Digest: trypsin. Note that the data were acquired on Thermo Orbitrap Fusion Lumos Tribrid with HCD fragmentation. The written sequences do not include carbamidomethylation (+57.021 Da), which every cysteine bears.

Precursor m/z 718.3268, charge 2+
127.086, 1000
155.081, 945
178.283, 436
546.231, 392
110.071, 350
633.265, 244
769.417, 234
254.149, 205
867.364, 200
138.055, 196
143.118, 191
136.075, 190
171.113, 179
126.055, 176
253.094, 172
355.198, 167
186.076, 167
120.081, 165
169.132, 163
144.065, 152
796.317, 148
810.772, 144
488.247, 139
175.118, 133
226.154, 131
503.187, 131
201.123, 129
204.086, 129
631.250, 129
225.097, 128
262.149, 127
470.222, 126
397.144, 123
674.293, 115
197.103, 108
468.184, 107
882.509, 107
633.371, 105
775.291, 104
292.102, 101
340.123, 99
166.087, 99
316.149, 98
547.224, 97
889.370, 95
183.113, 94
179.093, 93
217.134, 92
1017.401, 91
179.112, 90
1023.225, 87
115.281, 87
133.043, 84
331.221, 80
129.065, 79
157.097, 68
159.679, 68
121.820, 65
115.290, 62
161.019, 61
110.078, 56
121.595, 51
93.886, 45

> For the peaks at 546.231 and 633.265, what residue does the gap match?
For a gap of 87.034, the match is serine (S), with residue mass 87.032.

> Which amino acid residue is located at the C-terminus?
Phenylalanine, symbol F.

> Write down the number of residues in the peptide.
14 residues in total.

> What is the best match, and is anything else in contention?
* GPVTDVAYSHDGAF, confident, 99%

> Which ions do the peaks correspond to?
110.07 (imm. H), 120.08 (imm. F), 127.09 (a2), 129.07 (int. GA), 136.08 (imm. Y), 143.12 (int. VA-CO), 155.08 (b2), 166.09 (y1), 171.11 (int. VA), 183.11 (int. VT-H2O), 197.10 (int. SH-CO), 201.12 (int. VT), 225.10 (int. SH), 226.15 (a3), 253.09 (int. HD), 254.15 (b3), 316.15 (int. VTD), 340.12 (int. SHD), 355.20 (b4), 397.14 (int. SHDG), 470.22 (b5), 503.19 (int. YSHD), 546.23 (y5), 633.27 (y6), 796.32 (y7), 867.36 (y8)

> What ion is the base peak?
You are looking at a2 at m/z 127.086, which corresponds to the first 2 residues (GP), charge 1+, minus CO.